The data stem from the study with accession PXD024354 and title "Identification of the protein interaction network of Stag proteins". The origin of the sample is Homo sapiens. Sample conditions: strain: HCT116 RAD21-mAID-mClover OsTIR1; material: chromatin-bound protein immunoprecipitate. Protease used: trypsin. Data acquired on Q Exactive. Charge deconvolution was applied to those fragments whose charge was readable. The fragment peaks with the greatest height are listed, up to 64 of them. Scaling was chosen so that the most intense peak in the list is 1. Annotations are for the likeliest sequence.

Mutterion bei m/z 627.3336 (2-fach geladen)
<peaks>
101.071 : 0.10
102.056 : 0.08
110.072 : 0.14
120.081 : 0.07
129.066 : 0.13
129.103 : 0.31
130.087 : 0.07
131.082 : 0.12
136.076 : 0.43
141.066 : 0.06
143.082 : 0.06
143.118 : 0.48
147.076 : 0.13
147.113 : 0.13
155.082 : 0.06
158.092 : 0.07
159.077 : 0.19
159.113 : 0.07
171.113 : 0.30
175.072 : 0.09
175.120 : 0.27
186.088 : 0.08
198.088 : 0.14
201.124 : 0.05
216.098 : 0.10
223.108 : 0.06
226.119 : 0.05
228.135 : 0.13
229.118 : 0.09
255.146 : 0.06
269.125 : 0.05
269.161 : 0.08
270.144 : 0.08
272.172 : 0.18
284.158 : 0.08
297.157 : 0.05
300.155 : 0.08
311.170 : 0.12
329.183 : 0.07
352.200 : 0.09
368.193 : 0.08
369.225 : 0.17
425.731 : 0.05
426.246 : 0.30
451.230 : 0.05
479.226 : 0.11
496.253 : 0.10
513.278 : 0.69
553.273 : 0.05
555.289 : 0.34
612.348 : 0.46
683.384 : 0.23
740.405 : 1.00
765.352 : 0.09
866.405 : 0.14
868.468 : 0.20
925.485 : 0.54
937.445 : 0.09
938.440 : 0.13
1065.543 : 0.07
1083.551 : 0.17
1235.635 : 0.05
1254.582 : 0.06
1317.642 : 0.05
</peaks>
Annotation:
101.071: immonium Q
129.066: GA internal
131.082: GT-CO internal
141.066: GT-H2O internal
143.118: a(2)
155.082: GP internal
158.092: y(1)-NH3
159.077: GT internal
171.113: b(2)
175.120: y(1)
186.088: GQ internal
198.088: GTG-H2O internal
216.098: GTG internal
228.135: b(3)
255.146: y(2)-NH3
272.172: y(2)
311.170: b(4)-H2O
329.183: b(4)
352.200: y(3)-NH3
368.193: b(5)-H2O
369.225: y(3)
425.731: y(9)-H2O++
426.246: y(4)
496.253: b(6)-H2O
513.278: y(5)
553.273: b(7)-H2O
612.348: y(6)
683.384: y(7)
740.405: y(8)
868.468: y(9)
925.485: y(10)
1065.543: y(12)-H2O
1083.551: y(12)
Peptide: GLGTGQGAVSGPPR
Reliability: 99%
PTMs: none | Matched intensity: 67% | Cleavages seen: 12 of 13 | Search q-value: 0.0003 | Source protein: Menin (MEN1, O00255) | Taxon: Homo sapiens | Order not fixed by the main ion series: G1-L2